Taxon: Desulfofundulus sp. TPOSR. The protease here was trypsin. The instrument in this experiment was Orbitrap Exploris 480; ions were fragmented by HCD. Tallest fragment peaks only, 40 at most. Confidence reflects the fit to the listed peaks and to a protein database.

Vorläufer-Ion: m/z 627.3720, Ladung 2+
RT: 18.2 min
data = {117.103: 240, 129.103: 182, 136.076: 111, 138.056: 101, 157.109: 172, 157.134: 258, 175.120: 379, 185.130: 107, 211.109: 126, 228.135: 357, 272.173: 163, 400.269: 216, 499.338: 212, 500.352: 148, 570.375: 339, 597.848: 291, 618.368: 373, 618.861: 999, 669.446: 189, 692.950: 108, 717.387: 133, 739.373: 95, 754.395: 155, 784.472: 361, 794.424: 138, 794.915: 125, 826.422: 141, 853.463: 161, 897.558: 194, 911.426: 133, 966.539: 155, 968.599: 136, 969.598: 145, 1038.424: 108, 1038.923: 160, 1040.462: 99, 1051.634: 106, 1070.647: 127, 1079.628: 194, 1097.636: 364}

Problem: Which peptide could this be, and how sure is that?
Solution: RPLGNSEVLLR (0.98)

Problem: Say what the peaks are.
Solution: {"618.861": "precursor-NH3^2", "175.120": "y1", "618.368": "precursor-H2O^2", "1097.636": "y10", "1079.628": "b10", "157.109": "y1-H2O", "853.463": "b8", "966.539": "b9", "754.395": "b7", "500.352": "y4", "1051.634": "a10"}

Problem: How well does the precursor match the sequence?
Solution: Taking 627.3699 as the calculated m/z, the error equals +3.4 ppm.

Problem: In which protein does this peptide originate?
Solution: Multimeric flavodoxin WrbA (SAMN02745219_00671, A0A1M6CGB7, Desulfofundulus thermosubterraneus), residues 12 to 22.

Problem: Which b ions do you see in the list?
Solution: b7, b8, b9 and b10.